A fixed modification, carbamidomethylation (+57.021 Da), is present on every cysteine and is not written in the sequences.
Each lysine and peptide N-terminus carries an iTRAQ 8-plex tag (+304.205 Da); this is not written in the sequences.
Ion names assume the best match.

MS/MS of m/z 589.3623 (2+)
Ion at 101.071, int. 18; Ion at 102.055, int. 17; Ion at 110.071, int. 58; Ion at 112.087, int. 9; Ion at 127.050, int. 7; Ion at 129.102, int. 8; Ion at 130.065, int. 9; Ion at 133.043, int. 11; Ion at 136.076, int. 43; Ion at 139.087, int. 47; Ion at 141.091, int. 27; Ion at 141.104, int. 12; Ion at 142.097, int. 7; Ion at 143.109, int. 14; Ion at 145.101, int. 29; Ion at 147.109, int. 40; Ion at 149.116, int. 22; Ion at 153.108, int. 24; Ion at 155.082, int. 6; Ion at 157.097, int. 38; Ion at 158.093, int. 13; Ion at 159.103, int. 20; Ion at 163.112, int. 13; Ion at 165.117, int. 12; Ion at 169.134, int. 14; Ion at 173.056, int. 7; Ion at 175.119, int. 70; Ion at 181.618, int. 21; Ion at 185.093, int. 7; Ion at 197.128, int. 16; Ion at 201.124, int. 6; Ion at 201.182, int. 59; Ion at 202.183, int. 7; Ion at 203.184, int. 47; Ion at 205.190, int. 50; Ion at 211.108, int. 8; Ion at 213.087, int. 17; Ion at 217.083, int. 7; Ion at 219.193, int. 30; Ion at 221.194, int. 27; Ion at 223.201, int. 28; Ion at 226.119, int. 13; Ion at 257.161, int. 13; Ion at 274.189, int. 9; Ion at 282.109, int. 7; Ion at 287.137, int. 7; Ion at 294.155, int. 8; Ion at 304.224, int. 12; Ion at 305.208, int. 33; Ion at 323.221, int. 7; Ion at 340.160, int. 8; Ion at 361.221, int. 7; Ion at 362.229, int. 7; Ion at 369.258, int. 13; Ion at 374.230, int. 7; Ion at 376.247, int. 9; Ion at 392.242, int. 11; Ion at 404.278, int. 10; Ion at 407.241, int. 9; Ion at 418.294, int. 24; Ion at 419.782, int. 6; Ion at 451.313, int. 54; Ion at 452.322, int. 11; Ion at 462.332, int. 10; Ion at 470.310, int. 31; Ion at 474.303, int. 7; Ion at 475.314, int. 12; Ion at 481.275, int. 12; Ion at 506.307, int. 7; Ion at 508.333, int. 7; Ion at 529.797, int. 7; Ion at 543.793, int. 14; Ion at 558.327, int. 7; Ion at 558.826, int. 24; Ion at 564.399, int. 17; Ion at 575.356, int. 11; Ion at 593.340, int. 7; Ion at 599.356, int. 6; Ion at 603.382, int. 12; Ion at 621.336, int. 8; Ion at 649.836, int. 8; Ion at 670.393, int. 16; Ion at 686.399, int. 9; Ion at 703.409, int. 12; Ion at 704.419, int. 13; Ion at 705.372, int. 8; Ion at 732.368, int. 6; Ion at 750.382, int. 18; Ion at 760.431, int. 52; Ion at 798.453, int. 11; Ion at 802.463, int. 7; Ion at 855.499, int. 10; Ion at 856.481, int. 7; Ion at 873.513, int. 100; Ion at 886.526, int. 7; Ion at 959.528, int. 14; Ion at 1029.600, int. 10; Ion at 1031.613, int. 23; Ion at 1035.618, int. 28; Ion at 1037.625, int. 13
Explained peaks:
175.119 y1 +R
274.189 y2 +V
361.221 y3 +S
474.303 y4 +L
575.356 y5 +T
703.409 y6 +Q
760.431 y7 +G
418.294 b1 +L
475.314 b2 +G
603.382 b3 +Q
704.419 b4 +T
158.093 y1-NH3
257.161 y2-NH3
558.327 y5-NH3
886.526 b6-H2O
101.071 imm. Q
112.087 imm. R-NH3
Assignment: LGQTLSVR - 99%
Mods: only the fixed ones
Chemical formula: C44[13C]7H92N15[15N]O15
Calculated mass: 1176.7133 Da
Mass error: -2.8 ppm
Intensity explained: 17%
Backbone bonds with an ion: 7 of 7
Protein match: GH3 domain containing (GHDC, A0A452DW45)
Order not fixed by the main ion series: none

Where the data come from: Taxon: Capra hircus. Sample conditions: strain: Anhui white goat; material: ovary; itraq mix: prepubertal and pubertal ovaries. The digestion used trypsin. MS instrument: Q Exactive HF.